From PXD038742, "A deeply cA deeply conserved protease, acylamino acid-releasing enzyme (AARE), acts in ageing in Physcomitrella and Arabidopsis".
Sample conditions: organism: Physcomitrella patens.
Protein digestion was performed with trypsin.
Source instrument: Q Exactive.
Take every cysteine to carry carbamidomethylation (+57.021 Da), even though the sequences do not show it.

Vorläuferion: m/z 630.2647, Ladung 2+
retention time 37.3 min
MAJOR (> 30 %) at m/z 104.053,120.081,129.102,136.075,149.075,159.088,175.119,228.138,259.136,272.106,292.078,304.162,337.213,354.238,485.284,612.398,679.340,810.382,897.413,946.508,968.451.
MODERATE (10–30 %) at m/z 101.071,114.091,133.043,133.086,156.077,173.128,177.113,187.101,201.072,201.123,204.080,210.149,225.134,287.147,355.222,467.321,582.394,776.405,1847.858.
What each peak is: 175.12 y1 +R | 304.16 y2 +E | 679.34 y5 +FID | 810.38 y6 +M | 897.41 y7 +S | 968.45 y8 +A | 292.08 b2 +MC | 104.05 imm(M) | 120.08 imm(F) | 133.04 imm(C(cam))
Plausible peptides:
1) MCASMFIDER (high, 99%)
Modified residues: only the fixed ones; Error: +0.3 ppm; Bond coverage: 6 of 9; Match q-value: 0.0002; Observed mass: 1258.515 Da